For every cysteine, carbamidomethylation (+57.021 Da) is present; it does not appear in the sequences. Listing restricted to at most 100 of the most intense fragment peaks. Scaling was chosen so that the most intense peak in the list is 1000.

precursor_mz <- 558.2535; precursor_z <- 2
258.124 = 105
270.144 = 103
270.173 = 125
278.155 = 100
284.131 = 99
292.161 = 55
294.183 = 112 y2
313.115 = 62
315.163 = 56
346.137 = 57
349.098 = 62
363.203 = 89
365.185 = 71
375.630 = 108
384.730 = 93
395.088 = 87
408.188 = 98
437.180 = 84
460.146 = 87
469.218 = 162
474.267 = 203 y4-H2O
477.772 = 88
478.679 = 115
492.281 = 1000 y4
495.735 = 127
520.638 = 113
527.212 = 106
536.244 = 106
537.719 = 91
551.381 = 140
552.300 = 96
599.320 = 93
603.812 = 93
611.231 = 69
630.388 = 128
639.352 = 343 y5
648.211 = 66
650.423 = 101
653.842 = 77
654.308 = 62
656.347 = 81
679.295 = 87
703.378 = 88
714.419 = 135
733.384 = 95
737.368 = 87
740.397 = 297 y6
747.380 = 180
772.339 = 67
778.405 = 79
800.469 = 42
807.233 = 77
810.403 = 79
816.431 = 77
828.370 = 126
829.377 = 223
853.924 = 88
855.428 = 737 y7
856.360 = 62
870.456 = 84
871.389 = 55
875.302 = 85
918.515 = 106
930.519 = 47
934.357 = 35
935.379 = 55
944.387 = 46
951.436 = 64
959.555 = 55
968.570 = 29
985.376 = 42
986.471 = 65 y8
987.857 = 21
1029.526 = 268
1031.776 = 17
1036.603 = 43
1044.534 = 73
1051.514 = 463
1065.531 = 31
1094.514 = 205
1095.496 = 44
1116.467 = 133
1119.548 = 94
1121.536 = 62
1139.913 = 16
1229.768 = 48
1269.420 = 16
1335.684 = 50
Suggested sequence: EMDTFPTFK
ID confidence: high, 99%
PTMs: none; Calculated mass: 1114.5005 Da; Mass error: -7.2 ppm; Intensity explained: 27%; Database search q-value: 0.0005; Species: Mus musculus; Peptide ends: one end was not made by the enzyme

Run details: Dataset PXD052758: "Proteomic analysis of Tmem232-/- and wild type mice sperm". Organism of origin: Mus musculus. Sample conditions: material: sperm from caudal epididymis; time: 8 weeks old; multiplexed genotypes: Tmem232 knockout and wild type. Digestion: trypsin. Acquired on timsTOF Pro. The software merged each recognised isotope cluster into one peak at charge 1.